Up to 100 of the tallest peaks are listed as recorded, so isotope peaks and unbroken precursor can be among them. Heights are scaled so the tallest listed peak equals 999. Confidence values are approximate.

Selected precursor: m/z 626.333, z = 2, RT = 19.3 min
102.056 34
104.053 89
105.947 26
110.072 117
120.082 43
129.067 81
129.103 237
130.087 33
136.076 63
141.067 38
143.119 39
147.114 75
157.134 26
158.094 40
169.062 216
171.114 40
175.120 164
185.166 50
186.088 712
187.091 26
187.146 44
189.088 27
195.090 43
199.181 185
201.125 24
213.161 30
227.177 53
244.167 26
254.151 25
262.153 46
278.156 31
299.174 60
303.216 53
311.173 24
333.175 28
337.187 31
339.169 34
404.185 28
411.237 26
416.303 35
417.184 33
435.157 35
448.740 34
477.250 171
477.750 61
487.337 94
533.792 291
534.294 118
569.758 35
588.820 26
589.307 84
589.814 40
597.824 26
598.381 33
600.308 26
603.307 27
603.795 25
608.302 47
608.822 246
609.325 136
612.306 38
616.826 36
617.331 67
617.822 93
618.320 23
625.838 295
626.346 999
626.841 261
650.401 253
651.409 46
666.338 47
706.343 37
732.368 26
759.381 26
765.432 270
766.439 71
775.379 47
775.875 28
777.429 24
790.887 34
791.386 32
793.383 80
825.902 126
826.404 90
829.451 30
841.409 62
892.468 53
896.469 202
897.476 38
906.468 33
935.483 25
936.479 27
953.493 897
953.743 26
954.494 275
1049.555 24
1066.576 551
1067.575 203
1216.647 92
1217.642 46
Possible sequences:
#1 GQLGMDYAIKR	99%
Modifications: none; Monoisotopic mass: 1250.6441 Da; Explained intensity: 55%; Cleavages seen: 10 of 10; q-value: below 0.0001; Species: Nitratidesulfovibrio vulgaris; Stretches of unproven order: none
Peaks accounted for:
953.493: y8
186.088: b2
1066.576: y9
533.792: y9++
954.494: y8 isotope
765.432: y6
650.401: y5
169.062: b2-NH3
1067.575: y9 isotope
896.469: y7
477.250: y8++
175.120: y1
534.294: y9++ isotope
487.337: y4
617.822: precursor-NH3++
104.053: imm. M
589.307: y10-NH3++
766.439: y6 isotope
617.331: precursor-H2O++
136.076: imm. Y
477.750: y8++ isotope
299.174: b3
303.216: y2
651.409: y5 isotope
171.114: int(LG)
158.094: a2
143.119: int(LG-CO)
897.476: y7 isotope
416.303: y3
339.169: b4-NH3
448.740: y7++
417.184: int(LGMD)
936.479: y8-H2O isotope
588.820: y10-H2O++
187.091: b2 isotope
597.824: y10++
935.483: y8-H2O
1049.555: y9-NH3
618.320: precursor-NH3++ isotope

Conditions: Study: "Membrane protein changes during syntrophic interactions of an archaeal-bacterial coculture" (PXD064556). Species in the dataset: Nitratidesulfovibrio vulgaris str. Hildenborough and Methanococcus maripaludis S2. Sample conditions: material: whole cells; medium: CCMA medium, anaerobic, 37 °C; time: stationary phase. Digest: trypsin. The measurements used Orbitrap Exploris 480 as the mass spectrometer and HCD for fragmentation.